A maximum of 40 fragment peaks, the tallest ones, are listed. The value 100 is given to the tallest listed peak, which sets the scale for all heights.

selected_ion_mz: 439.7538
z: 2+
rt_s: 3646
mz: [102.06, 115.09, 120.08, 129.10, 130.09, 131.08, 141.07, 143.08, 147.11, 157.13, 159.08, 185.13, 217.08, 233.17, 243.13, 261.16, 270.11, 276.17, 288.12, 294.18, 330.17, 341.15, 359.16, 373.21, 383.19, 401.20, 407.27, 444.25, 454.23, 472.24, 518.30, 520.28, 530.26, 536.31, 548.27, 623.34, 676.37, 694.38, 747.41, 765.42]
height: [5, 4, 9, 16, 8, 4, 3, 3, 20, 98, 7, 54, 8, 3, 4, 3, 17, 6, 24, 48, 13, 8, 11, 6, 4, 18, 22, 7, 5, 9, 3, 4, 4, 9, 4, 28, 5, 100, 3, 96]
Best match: LAASELFK
ID confidence: 99%
Elemental formula: C41H67N9O12
Calculated mass: 877.4909 Da
Error: +2.4 ppm
Share of listed intensity explained: 96%
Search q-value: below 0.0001
Species: Danio rerio
Observed mass: 877.493 Da
Order not shown by the fragments: none
Annotated peaks:
mz,ion
102.06,immonium E
115.09,int(AA-CO)
120.08,immonium F
129.10,y1-H2O
130.09,y1-NH3
131.08,int(AS-CO)
141.07,int(AS-H2O)
143.08,int(AA)
147.11,y1
157.13,a2
159.08,int(AS)
185.13,b2
217.08,int(SE)
233.17,int(LF-CO)
243.13,int(EL)
261.16,int(LF)
270.11,int(ASE-H2O)
276.17,y2-H2O
288.12,int(ASE)
294.18,y2
330.17,int(SEL)
359.16,int(AASE)
401.20,int(ASEL)
407.27,y3
444.25,a5
454.23,b5-H2O
472.24,b5
518.30,y4-H2O
536.31,y4
623.34,y5
676.37,y6-H2O
694.38,y6
747.41,y7-H2O
765.42,y7

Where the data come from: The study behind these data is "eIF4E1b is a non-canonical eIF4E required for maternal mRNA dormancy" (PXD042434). The sample was taken from Danio rerio. Anti-GFP agarose immunoprecipitation from oocyte or embryo lysates, on-bead tryptic digestion; nanoLC (PepMap C18, 120 min gradient) on Orbitrap Exploris 480 or Orbitrap Eclipse with FAIMS, data-dependent acquisition. Digestion: trypsin. Fragmentation = HCD.